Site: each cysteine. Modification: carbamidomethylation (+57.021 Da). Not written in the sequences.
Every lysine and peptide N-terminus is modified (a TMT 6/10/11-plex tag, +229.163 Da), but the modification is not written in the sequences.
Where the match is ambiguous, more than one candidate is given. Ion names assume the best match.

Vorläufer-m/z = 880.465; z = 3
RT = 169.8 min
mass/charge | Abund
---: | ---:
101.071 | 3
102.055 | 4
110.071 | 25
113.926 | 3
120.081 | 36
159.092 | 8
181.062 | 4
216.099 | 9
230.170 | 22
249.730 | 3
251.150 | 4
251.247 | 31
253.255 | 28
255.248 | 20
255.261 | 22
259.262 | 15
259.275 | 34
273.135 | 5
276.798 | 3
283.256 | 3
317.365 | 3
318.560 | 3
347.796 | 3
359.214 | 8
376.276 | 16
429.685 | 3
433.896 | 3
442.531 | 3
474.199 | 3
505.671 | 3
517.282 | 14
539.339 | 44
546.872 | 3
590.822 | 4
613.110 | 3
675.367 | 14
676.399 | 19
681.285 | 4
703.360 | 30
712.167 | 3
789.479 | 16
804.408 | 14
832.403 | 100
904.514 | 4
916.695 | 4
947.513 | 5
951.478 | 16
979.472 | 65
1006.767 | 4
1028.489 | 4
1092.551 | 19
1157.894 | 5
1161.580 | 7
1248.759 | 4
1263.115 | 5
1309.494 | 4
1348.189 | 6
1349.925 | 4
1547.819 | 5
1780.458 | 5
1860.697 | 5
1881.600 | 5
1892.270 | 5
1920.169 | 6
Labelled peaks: 832.403 -> b5, 979.472 -> b6, 539.339 -> y2, 120.081 -> Imm-F, 703.360 -> b4, 110.071 -> Imm-H, 230.170 -> cleaved tag, 676.399 -> y3, 1092.551 -> b7, 376.276 -> y1, 951.478 -> a6, 789.479 -> y4, 804.408 -> a5, 517.282 -> b3, 675.367 -> a4, 216.099 -> int SQ, 359.214 -> b1, 159.092 -> Imm-W, 1161.580 -> b8-18, 1547.819 -> y11, 904.514 -> y5, 251.150 -> int LH, 102.055 -> Imm-E, 474.199 -> int TGWE, 101.071 -> Imm-Q
Likeliest peptide: ETGWEFISQTDVLDLHYK
Chance of being right: 99%
Modified residues: only the fixed ones | Molecular formula: C116[13C]8H185N25[15N]2O36 | Monoisotopic mass: 2638.3685 Da | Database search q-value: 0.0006 | Protein match: Proteasome subunit beta (MGAL_10B088456, A0A8B6FB32) | Residues: 249-266 | Measured neutral mass: 2638.373 Da | Stretches of unproven order: T2-G3, S8-L13

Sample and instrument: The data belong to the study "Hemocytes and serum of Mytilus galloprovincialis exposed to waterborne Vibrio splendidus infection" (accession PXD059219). The material is from Mytilus galloprovincialis. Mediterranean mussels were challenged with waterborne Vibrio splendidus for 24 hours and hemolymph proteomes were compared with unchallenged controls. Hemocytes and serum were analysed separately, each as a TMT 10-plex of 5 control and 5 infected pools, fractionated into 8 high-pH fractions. Recorded for this sample: run type: fraction series; material: hemocytes; tmt mix: 5 control and 5 Vibrio splendidus infected pools; fraction: high pH fraction 5. The protease here was trypsin. MS/MS acquired on LTQ Orbitrap Elite.